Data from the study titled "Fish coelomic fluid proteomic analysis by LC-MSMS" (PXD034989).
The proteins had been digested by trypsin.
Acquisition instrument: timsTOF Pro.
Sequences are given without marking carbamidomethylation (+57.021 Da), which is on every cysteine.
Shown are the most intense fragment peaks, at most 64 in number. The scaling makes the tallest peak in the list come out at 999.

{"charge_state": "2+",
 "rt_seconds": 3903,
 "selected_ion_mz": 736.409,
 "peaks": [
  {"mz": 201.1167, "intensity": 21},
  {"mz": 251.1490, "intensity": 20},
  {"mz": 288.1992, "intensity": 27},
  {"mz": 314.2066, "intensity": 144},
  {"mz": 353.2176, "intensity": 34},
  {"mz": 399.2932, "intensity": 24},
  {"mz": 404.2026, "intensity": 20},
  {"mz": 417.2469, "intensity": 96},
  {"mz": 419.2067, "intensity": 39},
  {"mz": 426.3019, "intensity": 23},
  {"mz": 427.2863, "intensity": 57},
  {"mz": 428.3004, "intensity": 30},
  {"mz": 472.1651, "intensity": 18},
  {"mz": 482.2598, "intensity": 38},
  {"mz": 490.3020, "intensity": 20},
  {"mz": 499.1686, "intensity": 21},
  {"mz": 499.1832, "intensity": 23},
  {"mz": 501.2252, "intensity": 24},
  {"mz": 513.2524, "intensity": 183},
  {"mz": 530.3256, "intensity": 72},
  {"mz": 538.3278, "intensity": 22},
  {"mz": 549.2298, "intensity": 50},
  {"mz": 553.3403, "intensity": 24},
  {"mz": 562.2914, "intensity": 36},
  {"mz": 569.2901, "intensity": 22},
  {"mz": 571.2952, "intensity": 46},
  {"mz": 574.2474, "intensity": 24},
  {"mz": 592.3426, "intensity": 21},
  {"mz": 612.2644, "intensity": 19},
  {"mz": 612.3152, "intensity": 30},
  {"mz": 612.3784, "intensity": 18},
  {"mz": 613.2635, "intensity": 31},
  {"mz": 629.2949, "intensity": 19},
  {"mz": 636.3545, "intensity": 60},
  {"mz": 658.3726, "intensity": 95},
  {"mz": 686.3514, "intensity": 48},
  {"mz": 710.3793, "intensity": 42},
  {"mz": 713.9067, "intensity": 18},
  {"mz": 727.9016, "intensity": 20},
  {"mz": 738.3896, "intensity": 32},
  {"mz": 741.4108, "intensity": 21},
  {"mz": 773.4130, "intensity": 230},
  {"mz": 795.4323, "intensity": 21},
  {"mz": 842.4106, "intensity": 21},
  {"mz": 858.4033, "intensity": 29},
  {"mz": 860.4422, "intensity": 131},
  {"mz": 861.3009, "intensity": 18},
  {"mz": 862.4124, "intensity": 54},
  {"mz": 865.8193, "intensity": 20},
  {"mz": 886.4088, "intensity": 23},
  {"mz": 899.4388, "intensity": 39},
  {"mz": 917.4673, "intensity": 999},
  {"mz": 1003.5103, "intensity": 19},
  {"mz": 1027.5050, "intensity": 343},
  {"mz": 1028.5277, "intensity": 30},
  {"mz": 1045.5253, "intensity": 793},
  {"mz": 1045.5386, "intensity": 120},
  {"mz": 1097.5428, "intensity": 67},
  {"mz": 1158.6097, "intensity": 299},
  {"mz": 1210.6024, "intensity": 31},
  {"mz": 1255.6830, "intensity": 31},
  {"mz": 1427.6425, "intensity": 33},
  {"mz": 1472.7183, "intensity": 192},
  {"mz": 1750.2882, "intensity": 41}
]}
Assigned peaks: 288.1992 [y2], 314.2066 [b3], 399.2932 [a4], 417.2469 [y3], 427.2863 [b4], 530.3256 [y4], 538.3278 [b5-NH3], 571.2952 [y10-NH3^2], 612.3784 [b6], 636.3545 [y11^2], 727.9016 [prec-NH3^2], 773.4130 [y6], 795.4323 [b8-H2O], 860.4422 [y7], 917.4673 [y8], 1027.5050 [y9-H2O], 1045.5253 [y9], 1158.6097 [y10]
Leading candidate: SLLLQGSNEIEIR, 0.99
PTMs: none | Chemical formula: C63H110N18O22 | Monoisotopic mass: 1470.8042 Da | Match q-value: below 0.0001 | Measured neutral mass: 1470.803 Da | Residues whose order the peaks leave open: S1-L2, N8-E9, I12-R13